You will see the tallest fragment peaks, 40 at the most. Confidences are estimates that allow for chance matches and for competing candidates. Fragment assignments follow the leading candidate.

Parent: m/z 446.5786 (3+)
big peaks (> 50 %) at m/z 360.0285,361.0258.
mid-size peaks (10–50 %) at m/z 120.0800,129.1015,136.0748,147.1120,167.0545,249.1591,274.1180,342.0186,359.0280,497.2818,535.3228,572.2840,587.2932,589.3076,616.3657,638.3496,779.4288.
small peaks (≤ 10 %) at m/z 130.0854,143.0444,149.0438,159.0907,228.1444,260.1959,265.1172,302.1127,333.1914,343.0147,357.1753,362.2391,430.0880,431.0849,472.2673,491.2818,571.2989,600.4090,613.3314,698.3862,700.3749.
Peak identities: {"y1 +K": 147.1120, "y3 +SK": 362.2391, "y4 +E": 491.2818, "y5 +F": 638.3496, "b2 +RA": 228.1444, "b4 +PF": 472.2673, "b5 +D": 587.2932, "b6 +L": 700.3749, "y1-H2O": 129.1015, "y1-NH3": 130.0854, "imm. F": 120.0800}
Top candidate: RAPFDLFESKK
Confidence in the match: secure
Chemical formula: C62H96N16O17
Intensity explained: 23%
Cleavages seen: 7 of 10

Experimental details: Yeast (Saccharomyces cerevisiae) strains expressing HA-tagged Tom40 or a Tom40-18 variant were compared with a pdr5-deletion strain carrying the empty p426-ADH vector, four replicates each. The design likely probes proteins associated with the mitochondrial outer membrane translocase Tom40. Sample details: organism: Saccharomyces cerevisiae. The digesting enzyme was trypsin. Fragmentation method: HCD.